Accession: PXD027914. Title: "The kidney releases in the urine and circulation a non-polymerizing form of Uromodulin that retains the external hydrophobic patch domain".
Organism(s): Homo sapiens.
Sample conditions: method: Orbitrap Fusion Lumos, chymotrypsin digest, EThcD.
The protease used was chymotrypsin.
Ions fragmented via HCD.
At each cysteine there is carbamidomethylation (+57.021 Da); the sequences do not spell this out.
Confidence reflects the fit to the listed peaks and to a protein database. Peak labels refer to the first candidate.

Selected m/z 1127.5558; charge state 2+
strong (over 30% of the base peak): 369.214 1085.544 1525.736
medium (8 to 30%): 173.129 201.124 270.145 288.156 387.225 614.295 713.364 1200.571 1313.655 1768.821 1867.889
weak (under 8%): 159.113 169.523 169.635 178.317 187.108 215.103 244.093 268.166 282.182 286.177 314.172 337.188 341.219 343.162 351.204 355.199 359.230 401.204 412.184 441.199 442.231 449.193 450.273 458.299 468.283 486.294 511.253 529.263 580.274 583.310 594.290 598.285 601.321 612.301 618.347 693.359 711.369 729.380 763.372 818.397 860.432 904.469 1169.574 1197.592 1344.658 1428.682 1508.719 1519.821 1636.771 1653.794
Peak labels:
  159.113 internal SV-CO
  173.129 a2
  187.108 internal SV
  201.124 b2
  215.103 internal VD
  244.093 internal DQ
  268.166 internal SVV-H2O
  270.145 b3-H2O
  286.177 internal SVV
  288.156 b3
  314.172 internal VVD
  343.162 internal VDQ
  359.230 a4
  369.214 b4-H2O
  387.225 b4
  401.204 internal SVVD
  441.199 internal PDLD
  442.231 internal VVDQ
  458.299 a5
  468.283 b5-H2O
  486.294 b5
  583.310 b6-H2O
  601.321 b6
  614.295 y4
  711.369 b7-H2O
  713.364 y5
  729.380 b7
  763.372 y12++
  818.397 y13-H2O++
  860.432 y6
  1085.544 y8
  1169.574 b11
  1200.571 y9
  1313.655 y10
  1428.682 y11
  1508.719 y12-NH3
  1525.736 y12
  1636.771 y13-NH3
  1653.794 y13
  1768.821 y14
  1867.889 y15
Proposed peptides:
* SISVVDQPDLDPQFVREFY - secure, 99%
Modifications: none | Calculated monoisotopic mass: 2253.0954 Da | Bond coverage: 13 of 18 | Species: Homo sapiens | Order not shown by the fragments: S1-I2, P12-Q13, R16-Y19